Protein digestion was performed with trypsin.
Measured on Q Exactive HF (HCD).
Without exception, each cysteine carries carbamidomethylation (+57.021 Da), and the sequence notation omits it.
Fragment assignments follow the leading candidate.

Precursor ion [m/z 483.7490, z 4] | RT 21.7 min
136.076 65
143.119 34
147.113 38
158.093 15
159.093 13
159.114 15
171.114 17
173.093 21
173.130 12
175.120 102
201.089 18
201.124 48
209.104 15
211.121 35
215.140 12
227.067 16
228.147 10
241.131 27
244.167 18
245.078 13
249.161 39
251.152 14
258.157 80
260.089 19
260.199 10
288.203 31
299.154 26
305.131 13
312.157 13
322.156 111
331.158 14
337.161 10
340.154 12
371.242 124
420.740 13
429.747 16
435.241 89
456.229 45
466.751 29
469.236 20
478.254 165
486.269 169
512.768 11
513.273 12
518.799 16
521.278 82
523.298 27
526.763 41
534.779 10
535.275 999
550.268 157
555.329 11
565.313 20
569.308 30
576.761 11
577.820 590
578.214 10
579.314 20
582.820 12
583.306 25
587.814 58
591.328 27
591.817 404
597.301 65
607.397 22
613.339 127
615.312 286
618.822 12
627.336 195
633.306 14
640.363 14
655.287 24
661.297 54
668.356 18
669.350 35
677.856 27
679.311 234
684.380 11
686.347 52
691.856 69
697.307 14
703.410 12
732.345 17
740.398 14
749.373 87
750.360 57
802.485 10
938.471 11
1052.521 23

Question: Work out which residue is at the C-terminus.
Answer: That is arginine (R).

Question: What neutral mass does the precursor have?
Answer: The expression (m/z − 1.00728) × 4 evaluates to 1930.967 Da.

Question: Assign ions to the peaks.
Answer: {"158.093": "y1-NH3", "173.093": "int. AE-CO", "175.120": "y1", "201.089": "int. AE", "211.121": "b2-NH3", "227.067": "int. ED-H2O", "228.147": "b2", "245.078": "int. ED", "258.157": "y2-CH4SO", "305.131": "y2-NH3", "322.156": "y2", "371.242": "y3-CH4SO", "420.740": "b7²⁺", "435.241": "y3", "478.254": "b8²⁺", "486.269": "y4-CH4SO", "526.763": "b9-NH3²⁺", "535.275": "b9²⁺", "550.268": "y4", "555.329": "b5", "583.306": "b10-NH3²⁺", "591.817": "b10²⁺", "615.312": "y5-CH4SO", "618.822": "b11-NH3²⁺", "627.336": "b11²⁺", "661.297": "y5-H2O", "679.311": "y5", "686.347": "y6-CH4SO", "691.856": "b12²⁺", "732.345": "y6-H2O", "749.373": "b13²⁺", "938.471": "b8-NH3", "1052.521": "b9-NH3"}

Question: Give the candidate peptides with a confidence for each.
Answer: ARVEVERDNLAEDIM(+15.99)R, probability 0.99

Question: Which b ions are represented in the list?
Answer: b2, b5, b7, b8, b9, b10, b11, b12 and b13.

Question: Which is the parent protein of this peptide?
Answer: Vimentin (VIM, F7B5C4), residues 169 to 184.

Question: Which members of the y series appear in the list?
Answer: y1, y2, y3, y4 and y5.

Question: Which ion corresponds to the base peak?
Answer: At m/z 535.275 the ion is b9²⁺, which denotes the first 9 residues (ARVEVERDN), charge 2+.